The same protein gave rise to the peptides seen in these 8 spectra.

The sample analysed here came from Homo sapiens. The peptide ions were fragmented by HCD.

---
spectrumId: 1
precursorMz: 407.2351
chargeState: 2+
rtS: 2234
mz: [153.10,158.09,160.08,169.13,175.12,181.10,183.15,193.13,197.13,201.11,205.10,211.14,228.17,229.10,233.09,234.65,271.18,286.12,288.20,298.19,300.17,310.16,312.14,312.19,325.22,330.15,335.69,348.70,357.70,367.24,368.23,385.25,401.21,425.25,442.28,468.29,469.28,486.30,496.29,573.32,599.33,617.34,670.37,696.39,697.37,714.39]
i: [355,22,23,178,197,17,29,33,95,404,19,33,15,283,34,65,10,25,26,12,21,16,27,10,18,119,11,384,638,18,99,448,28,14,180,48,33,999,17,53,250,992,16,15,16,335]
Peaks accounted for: 175.12 (y1 +R), 288.20 (y2 +L), 385.25 (y3 +P), 486.30 (y4 +T), 617.34 (y5 +M), 714.39 (y6 +P), 357.70 (y6++), 197.13 (b2 +VP), 158.09 (y1-NH3), 271.18 (y2-NH3), 367.24 (y3-H2O), 368.23 (y3-NH3), 468.29 (y4-H2O), 469.28 (y4-NH3), 234.65 (y4-H2O++), 599.33 (y5-H2O), 696.39 (y6-H2O), 697.37 (y6-NH3), 348.70 (y6-H2O++), 310.16 (b3-H2O), 169.13 (a2), 300.17 (a3), 183.15 (internal PL-CO), 201.11 (internal PM-CO), 205.10 (internal MT-CO), 211.14 (internal PL), 229.10 (internal PM), 233.09 (internal MT), 312.14 (internal PMT-H2O), 312.19 (internal TPL), 330.15 (internal PMT)
Rank 1: VPMTPLR
P(correct): 99%
Close rivals: none close

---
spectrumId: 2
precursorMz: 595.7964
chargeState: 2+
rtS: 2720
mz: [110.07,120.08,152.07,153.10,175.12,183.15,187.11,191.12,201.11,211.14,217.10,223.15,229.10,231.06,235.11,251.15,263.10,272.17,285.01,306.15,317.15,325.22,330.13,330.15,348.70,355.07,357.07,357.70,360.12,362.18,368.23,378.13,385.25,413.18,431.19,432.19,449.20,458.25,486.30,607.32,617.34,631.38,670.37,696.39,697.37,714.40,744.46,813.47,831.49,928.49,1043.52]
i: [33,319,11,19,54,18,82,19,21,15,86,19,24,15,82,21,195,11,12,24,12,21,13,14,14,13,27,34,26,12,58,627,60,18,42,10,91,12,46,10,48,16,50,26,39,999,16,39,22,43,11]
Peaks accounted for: 175.12 (y1 +R), 385.25 (y3 +PL), 486.30 (y4 +T), 617.34 (y5 +M), 714.40 (y6 +P), 357.70 (y6++), 813.47 (y7 +V), 928.49 (y8 +D), 1043.52 (y9 +D), 263.10 (b2 +FD), 378.13 (b3 +D), 368.23 (y3-NH3), 696.39 (y6-H2O), 697.37 (y6-NH3), 348.70 (y6-H2O++), 360.12 (b3-H2O), 235.11 (a2), 183.15 (internal PL-CO), 201.11 (internal PM-CO), 211.14 (internal PL), 229.10 (internal PM), 231.06 (internal DD), 330.13 (internal DDV), 330.15 (internal PMT), 120.08 (immonium F)
Rank 1: FDDVPMTPLR
P(correct): 99%
Close rivals: none close

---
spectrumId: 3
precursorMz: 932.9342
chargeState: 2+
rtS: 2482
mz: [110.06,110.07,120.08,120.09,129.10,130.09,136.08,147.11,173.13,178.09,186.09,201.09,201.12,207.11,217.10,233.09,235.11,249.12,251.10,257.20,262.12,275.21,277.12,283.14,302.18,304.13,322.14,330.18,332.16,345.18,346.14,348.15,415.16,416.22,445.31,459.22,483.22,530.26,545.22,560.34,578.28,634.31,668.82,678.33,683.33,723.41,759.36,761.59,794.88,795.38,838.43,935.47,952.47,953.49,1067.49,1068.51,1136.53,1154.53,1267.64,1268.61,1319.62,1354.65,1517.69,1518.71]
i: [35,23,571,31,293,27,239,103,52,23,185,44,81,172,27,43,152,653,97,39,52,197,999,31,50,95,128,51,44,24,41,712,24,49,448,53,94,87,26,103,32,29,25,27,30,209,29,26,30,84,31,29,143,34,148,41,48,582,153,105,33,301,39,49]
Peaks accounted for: 147.11 (y1 +K), 275.21 (y2 +K), 445.31 (y4 +GI), 560.34 (y5 +D), 723.41 (y6 +Y), 838.43 (y7 +D), 952.47 (y8 +N), 1067.49 (y9 +D), 1154.53 (y10 +S), 634.31 (y11++ +L), 1354.65 (y12 +S), 1517.69 (y13 +Y), 759.36 (y13++), 794.88 (y14++ +A), 277.12 (b2 +FE), 348.15 (b3 +A), 129.10 (y1-H2O), 130.09 (y1-NH3), 257.20 (y2-H2O), 1136.53 (y10-H2O), 668.82 (y12-H2O++), 249.12 (a2), 173.13 (internal SL-CO), 201.09 (internal EA), 201.12 (internal SL), 207.11 (internal AY-CO), 233.09 (internal YS-H2O), 235.11 (internal AY), 251.10 (internal YS), 304.13 (internal AYS-H2O), 322.14 (internal AYS), 120.08 (immonium F), 136.08 (immonium Y), 1518.71 (y13 isotope)
Rank 1: FEAYSLSDNDYDGIKK
P(correct): 99%
Close rivals: none close

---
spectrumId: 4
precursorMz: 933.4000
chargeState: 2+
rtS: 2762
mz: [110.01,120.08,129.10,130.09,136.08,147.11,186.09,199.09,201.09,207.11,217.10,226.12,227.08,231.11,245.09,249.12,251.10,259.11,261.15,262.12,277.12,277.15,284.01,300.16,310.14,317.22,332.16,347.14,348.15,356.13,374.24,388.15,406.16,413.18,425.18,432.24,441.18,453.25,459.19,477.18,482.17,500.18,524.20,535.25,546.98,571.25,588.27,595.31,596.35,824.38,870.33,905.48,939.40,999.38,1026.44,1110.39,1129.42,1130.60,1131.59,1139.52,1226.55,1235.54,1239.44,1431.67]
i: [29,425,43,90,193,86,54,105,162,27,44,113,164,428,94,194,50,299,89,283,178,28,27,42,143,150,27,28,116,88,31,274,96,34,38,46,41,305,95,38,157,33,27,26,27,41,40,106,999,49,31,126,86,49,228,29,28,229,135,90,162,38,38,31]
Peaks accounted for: 147.11 (y1 +K), 317.22 (y3 +GI), 432.24 (y4 +D), 595.31 (y5 +Y), 824.38 (y7 +ND), 939.40 (y8 +D), 1026.44 (y9 +S), 1139.52 (y10 +L), 1226.55 (y11 +S), 277.12 (b2 +EF), 406.16 (b3 +E), 129.10 (y1-H2O), 130.09 (y1-NH3), 259.11 (b2-H2O), 388.15 (b3-H2O), 459.19 (b4-H2O), 249.12 (a2), 348.15 (internal FEA), 120.08 (immonium F), 136.08 (immonium Y)
Rank 1: EFEAYSLSDNDYDGIK
P(correct): 90%
Close rivals: none close

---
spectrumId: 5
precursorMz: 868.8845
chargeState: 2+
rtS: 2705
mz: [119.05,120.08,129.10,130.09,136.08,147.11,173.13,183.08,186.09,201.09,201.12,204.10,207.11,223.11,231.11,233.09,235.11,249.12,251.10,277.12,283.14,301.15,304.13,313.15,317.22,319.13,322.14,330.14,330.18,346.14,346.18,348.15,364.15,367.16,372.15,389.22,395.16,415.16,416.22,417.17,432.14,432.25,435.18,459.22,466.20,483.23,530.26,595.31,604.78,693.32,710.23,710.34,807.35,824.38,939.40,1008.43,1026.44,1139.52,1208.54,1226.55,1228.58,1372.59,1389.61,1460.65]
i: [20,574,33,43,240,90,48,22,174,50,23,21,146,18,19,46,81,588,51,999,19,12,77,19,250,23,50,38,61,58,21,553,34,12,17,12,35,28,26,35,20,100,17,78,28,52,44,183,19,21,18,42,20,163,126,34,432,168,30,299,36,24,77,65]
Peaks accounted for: 147.11 (y1 +K), 317.22 (y3 +GI), 432.25 (y4 +D), 595.31 (y5 +Y), 710.34 (y6 +D), 824.38 (y7 +N), 939.40 (y8 +D), 1026.44 (y9 +S), 1139.52 (y10 +L), 1226.55 (y11 +S), 1389.61 (y12 +Y), 1460.65 (y13 +A), 277.12 (b2 +FE), 348.15 (b3 +A), 129.10 (y1-H2O), 130.09 (y1-NH3), 807.35 (y7-NH3), 1008.43 (y9-H2O), 1208.54 (y11-H2O), 1372.59 (y12-NH3), 330.14 (b3-H2O), 693.32 (b6-H2O), 249.12 (a2), 173.13 (internal SL-CO), 183.08 (internal EA-H2O), 201.09 (internal EA), 201.12 (internal SL), 207.11 (internal AY-CO), 223.11 (internal YS-CO), 233.09 (internal YS-H2O), 235.11 (internal AY), 251.10 (internal YS), 304.13 (internal AYS-H2O), 322.14 (internal AYS), 346.14 (internal EAY-H2O), 364.15 (internal EAY), 432.14 (internal SDND), 120.08 (immonium F), 136.08 (immonium Y)
Rank 1: FEAYSLSDNDYDGIK
P(correct): 99%
Close rivals: none close

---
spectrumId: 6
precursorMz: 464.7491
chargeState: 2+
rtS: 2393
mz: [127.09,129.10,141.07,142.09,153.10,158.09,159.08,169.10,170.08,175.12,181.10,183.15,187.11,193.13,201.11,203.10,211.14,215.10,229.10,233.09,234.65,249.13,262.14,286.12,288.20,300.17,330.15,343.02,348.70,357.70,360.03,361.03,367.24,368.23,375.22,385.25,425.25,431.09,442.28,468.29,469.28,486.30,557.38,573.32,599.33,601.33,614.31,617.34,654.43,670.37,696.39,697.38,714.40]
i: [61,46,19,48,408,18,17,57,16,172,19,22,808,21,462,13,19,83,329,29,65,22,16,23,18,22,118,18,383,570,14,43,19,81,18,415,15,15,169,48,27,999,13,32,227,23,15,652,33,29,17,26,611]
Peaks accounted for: 175.12 (y1 +R), 288.20 (y2 +L), 385.25 (y3 +P), 486.30 (y4 +T), 617.34 (y5 +M), 714.40 (y6 +P), 357.70 (y6++), 215.10 (b2 +DV), 158.09 (y1-NH3), 367.24 (y3-H2O), 368.23 (y3-NH3), 468.29 (y4-H2O), 469.28 (y4-NH3), 234.65 (y4-H2O++), 599.33 (y5-H2O), 300.17 (y5-H2O++), 696.39 (y6-H2O), 697.38 (y6-NH3), 348.70 (y6-H2O++), 187.11 (a2), 183.15 (internal PL-CO), 201.11 (internal PM-CO), 211.14 (internal PL), 229.10 (internal PM), 233.09 (internal MT), 330.15 (internal PMT)
Rank 1: DVPMTPLR
P(correct): 99%
Close rivals: none close

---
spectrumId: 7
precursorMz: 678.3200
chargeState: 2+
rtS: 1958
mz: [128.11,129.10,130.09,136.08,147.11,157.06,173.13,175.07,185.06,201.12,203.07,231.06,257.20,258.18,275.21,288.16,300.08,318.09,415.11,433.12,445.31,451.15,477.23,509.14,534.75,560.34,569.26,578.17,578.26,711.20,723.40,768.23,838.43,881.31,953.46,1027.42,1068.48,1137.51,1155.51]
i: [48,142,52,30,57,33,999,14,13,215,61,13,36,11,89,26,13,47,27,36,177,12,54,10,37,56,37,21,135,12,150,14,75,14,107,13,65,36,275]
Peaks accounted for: 147.11 (y1 +K), 275.21 (y2 +K), 445.31 (y4 +GI), 560.34 (y5 +D), 723.40 (y6 +Y), 838.43 (y7 +D), 953.46 (y8 +N[+0.9840]), 477.23 (y8++), 1068.48 (y9 +D), 534.75 (y9++), 1155.51 (y10 +S), 578.26 (y10++), 201.12 (b2 +SL), 288.16 (b3 +S), 129.10 (y1-H2O), 130.09 (y1-NH3), 257.20 (y2-H2O), 258.18 (y2-NH3), 1137.51 (y10-H2O), 569.26 (y10-H2O++), 173.13 (a2), 175.07 (internal SD-CO), 185.06 (internal SD-H2O), 203.07 (internal SD), 231.06 (internal DN[+0.9840]), 300.08 (internal SDN[+0.9840]-H2O), 318.09 (internal SDN[+0.9840]), 433.12 (internal SDN[+0.9840]D), 451.15 (internal DYDG), 136.08 (immonium Y)
Rank 1: SLSDN[+0.9840]DYDGIKK
P(correct): 99%
Close rivals: none close

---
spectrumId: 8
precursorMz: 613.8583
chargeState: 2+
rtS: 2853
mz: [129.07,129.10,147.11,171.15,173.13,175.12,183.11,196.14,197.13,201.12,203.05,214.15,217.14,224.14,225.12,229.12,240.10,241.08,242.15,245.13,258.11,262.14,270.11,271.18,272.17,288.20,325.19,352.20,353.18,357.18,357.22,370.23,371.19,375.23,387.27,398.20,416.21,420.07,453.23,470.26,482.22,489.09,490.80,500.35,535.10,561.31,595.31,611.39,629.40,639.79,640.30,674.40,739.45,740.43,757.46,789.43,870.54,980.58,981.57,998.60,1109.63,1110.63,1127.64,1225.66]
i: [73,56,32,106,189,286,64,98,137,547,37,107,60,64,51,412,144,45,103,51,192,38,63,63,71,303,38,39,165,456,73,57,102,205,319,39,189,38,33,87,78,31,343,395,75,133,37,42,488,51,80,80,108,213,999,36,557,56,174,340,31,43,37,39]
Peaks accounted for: 175.12 (y1 +R), 288.20 (y2 +L), 387.27 (y3 +V), 500.35 (y4 +L), 629.40 (y5 +E), 757.46 (y6 +Q), 870.54 (y7 +I), 998.60 (y8 +Q), 1127.64 (y9 +E), 229.12 (b2 +VE), 357.18 (b3 +Q), 470.26 (b4 +I), 271.18 (y2-NH3), 611.39 (y5-H2O), 739.45 (y6-H2O), 740.43 (y6-NH3), 370.23 (y6-H2O++), 980.58 (y8-H2O), 981.57 (y8-NH3), 490.80 (y8-H2O++), 1109.63 (y9-H2O), 453.23 (b4-NH3), 201.12 (a2), 214.15 (internal QI-CO), 240.10 (internal EQ-H2O), 242.15 (internal QI), 258.11 (internal EQ), 353.18 (internal EQI-H2O), 371.19 (internal EQI), 1110.63 (y9-H2O isotope)
Rank 1: VEQIQELVLR
P(correct): 99%
Close rivals: none close

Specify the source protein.
BRCA2 and CDKN1A-interacting protein (BCCIP, Q9P287).

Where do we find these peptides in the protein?
EFEAYSLSDNDYDGIK (60-75), FEAYSLSDNDYDGIK (61-75), FEAYSLSDNDYDGIKK (61-76), SLSDNDYDGIKK (65-76), VEQIQELVLR (142-151), FDDVPMTPLR (282-291), DVPMTPLR (284-291), VPMTPLR (285-291).

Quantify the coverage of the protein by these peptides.
Covered residues: 37/314 (12%).